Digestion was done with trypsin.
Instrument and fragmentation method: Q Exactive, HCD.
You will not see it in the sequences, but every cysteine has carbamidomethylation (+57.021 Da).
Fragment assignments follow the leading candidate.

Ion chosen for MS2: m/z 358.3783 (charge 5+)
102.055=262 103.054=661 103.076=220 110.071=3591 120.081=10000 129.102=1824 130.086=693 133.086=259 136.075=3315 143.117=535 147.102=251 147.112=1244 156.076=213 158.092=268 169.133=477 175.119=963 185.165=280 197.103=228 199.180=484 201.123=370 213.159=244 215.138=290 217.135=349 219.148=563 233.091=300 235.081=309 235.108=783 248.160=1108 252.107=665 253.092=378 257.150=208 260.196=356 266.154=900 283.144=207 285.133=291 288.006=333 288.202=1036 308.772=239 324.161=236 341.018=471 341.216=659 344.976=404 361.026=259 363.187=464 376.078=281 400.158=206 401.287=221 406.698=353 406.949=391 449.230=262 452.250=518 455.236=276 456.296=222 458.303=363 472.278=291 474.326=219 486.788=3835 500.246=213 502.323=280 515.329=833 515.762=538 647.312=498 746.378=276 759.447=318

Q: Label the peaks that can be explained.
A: 147.11 y1, 248.16 y2, 363.19 y3, 500.25 y4, 647.31 y5, 324.16 y5^2+, 746.38 y6, 515.76 y8^2+, 455.24 y11^3+, 129.10 y1-H2O, 130.09 y1-NH3, 283.14 a2, 252.11 NH internal, 253.09 HD internal, 285.13 HF internal, 400.16 FHD internal, 110.07 imm H, 120.08 imm F, 136.08 imm Y

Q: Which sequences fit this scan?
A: FYNHPVHFVFHDTK, probability 99%

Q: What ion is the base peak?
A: The peak at m/z 120.081 belongs to imm F, i.e. the immonium ion of phenylalanine.